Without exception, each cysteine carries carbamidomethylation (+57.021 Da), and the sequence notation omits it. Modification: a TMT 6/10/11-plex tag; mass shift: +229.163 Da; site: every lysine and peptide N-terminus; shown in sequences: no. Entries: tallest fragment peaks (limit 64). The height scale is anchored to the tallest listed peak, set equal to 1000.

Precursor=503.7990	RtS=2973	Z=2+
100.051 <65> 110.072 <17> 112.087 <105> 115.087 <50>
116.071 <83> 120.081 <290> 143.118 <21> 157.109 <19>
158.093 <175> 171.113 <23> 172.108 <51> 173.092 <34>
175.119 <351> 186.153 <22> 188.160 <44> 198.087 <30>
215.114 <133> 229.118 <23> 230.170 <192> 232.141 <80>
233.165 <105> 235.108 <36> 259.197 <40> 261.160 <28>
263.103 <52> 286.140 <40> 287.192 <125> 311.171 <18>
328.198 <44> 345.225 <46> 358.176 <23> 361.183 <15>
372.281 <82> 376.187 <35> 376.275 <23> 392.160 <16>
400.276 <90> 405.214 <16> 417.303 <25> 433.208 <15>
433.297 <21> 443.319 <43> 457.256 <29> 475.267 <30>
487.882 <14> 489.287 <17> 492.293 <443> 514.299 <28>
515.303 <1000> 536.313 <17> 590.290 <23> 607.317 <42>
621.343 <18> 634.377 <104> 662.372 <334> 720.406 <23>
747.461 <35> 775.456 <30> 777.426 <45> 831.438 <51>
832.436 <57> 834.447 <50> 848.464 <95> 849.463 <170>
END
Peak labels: 175.119 (y1) | 232.141 (y2) | 345.225 (y3) | 492.293 (y4) | 607.317 (y5) | 720.406 (y6) | 287.192 (b1) | 400.276 (b2) | 515.303 (b3) | 662.372 (b4) | 775.456 (b5) | 157.109 (y1-H2O) | 158.093 (y1-NH3) | 215.114 (y2-NH3) | 328.198 (y3-NH3) | 475.267 (y4-NH3) | 590.290 (y5-NH3) | 259.197 (a1) | 372.281 (a2) | 634.377 (a4) | 747.461 (a5) | 143.118 (int. IG-CO) | 171.113 (int. IG) | 229.118 (int. ID) | 233.165 (int. FI-CO) | 235.108 (int. DF-CO) | 261.160 (int. FI) | 263.103 (int. DF) | 376.187 (int. IDF) | 433.208 (int. DFIG) | 112.087 (imm(R-NH3)) | 120.081 (imm(F)) | 230.170 (whole tag)
Top hit: GIDFIGR
Assignment confidence: 99%
Modified residues: only the fixed ones
Chemical formula: C43[13C]4H76N11[15N]O12
Monoisotopic mass: 1005.5810 Da
Precursor mass error: +2.4 ppm
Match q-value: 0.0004
Organism: Mus musculus
Measured neutral mass: 1005.583 Da
Stretches of unproven order: none

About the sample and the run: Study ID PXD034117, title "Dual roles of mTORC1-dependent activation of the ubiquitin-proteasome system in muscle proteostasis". This sample is of Mus musculus origin. Digestion of the proteins employed trypsin. Measured on Q Exactive HF.